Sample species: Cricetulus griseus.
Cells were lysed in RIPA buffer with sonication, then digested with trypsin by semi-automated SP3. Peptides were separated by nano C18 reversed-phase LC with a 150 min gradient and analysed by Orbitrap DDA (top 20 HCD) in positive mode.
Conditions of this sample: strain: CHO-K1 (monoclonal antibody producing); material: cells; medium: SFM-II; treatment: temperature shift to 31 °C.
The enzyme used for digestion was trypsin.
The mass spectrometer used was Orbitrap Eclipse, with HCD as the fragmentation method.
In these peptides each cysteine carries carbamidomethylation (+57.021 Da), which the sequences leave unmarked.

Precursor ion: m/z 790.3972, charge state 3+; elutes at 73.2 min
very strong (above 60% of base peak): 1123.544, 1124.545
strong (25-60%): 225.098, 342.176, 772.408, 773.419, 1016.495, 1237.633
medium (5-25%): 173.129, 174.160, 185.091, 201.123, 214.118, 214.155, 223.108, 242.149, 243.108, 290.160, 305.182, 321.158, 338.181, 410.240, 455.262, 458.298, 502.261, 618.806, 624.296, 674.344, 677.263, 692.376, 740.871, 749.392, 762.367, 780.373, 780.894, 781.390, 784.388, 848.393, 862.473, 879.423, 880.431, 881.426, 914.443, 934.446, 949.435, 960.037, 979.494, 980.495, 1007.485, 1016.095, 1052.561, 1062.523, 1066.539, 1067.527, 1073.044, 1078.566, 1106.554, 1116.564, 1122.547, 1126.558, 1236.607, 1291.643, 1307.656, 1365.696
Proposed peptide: HSLPSGLGLSETQITSHGFDGTK
Match confidence: 0.99
Other possibilities: none
Chemical formula: C102H161N29O36 | Monoisotopic mass: 2368.1659 Da | Precursor error: +1.6 ppm | Bond coverage: 12 of 22 | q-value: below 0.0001 | Neutral mass: 2368.170 Da | Order not fixed by the main ion series: P4-L7, S10-E11, T12-Q13, S16-H17, G18-D20, G21-K23
Fragment assignments: 305.182 -> y3, 624.296 -> y6, 848.393 -> y8, 949.435 -> y9, 1062.523 -> y10, 1291.643 -> y12, 1016.495 -> y20++, 1073.044 -> y21++, 1116.564 -> y22++, 225.098 -> b2, 338.181 -> b3, 692.376 -> b7, 749.392 -> b8, 862.473 -> b9, 1078.566 -> b11, 1307.656 -> b13, 1007.485 -> y20-H2O++, 784.388 -> parent-H2O+++